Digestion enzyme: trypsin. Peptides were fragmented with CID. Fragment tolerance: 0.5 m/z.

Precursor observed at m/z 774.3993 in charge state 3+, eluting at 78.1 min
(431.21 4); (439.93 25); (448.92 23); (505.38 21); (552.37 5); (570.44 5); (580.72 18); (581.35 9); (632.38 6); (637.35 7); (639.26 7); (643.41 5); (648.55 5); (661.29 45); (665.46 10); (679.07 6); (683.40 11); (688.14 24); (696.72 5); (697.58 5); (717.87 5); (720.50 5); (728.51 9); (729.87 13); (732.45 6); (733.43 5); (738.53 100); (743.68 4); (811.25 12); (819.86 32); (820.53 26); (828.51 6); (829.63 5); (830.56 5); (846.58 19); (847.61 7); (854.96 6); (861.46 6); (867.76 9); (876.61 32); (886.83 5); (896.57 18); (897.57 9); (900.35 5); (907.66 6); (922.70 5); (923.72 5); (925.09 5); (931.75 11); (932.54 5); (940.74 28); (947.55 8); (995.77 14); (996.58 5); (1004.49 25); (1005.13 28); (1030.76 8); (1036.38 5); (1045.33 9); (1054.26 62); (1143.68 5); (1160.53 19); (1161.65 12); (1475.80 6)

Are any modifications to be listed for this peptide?
Yes. Modification entry: trioxidation on C11.

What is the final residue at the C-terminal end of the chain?
Lysine (K).

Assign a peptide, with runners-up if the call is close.
TLVQQLYTTLC(triox)IEQHQLNK (fairly high, 90%)

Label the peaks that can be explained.
448.92: y7^2 | 505.38: y8^2 | 552.37: b5-18 | 570.44: b5 | 580.72: y9^2 | 637.35: y10^2 | 639.26: y5 | 665.46: b6-18 | 683.40: b6 | 688.14: y11^2 | 738.53: y12^2 | 819.86: y13^2 | 828.51: b7-18 | 846.58: b7 | 847.61: b7 isotope | 876.61: y14^2 | 896.57: y7 | 897.57: y7 isotope | 940.74: y15^2 | 947.55: b8 | 1004.49: y16^2 | 1054.26: y17^2 | 1143.68: b10-18 | 1160.53: y9 | 1475.80: y12